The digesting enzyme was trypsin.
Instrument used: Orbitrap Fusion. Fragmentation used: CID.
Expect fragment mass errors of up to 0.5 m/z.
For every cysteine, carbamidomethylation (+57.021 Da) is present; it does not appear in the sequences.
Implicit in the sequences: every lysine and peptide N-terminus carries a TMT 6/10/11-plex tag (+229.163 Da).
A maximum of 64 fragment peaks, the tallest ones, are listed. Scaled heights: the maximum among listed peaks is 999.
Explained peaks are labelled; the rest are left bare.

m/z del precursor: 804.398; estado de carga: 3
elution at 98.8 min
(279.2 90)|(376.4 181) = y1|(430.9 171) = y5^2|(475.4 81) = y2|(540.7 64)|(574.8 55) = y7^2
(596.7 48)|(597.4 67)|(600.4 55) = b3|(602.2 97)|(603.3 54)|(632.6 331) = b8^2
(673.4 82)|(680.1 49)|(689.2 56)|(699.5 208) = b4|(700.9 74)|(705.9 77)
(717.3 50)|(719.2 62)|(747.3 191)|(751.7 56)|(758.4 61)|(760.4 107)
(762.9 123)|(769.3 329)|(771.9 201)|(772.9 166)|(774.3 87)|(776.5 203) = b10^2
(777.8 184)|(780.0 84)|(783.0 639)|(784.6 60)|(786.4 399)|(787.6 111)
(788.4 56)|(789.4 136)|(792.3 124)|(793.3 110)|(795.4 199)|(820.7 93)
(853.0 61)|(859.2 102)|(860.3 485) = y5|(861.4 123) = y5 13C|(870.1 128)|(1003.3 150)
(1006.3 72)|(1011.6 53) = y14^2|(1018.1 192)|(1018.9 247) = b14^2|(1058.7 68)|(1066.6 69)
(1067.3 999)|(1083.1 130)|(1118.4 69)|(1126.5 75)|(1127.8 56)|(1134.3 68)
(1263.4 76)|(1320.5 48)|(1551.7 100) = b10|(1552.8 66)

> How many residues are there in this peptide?
Number of residues: 15.

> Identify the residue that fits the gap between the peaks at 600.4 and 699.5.
Observed 99.1, residue mass 99.1, matched to valine (V).

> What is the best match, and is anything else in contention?
#1 CPLVCFQECQPCQVK | 99%